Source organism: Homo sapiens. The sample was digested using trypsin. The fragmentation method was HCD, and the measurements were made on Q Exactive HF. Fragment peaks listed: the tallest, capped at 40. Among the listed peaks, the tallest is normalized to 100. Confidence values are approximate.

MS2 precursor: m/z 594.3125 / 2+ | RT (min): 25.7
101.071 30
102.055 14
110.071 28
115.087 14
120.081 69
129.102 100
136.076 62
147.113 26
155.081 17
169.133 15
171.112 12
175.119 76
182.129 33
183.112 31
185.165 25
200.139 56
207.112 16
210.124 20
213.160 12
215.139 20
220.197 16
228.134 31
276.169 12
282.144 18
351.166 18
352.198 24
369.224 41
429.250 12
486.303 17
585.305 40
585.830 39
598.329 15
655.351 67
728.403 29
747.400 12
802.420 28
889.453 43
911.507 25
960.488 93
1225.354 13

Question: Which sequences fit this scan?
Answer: QVASFGSAAPPR
Conf.: firm, 99%

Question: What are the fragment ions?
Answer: 101.071 is a1, 120.081 is imm. F, 171.112 is int(VA), 175.119 is y1, 200.139 is a2, 210.124 is b2-18, 228.134 is b2, 282.144 is b3-17, 352.198 is y3-17, 369.224 is y3, 585.305 is p-18^2+, 598.329 is y6, 655.351 is y7, 802.420 is y8, 889.453 is y9, 960.488 is y10

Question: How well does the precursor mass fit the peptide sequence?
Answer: Taking 594.3120 as the calculated m/z, the error equals +0.8 ppm.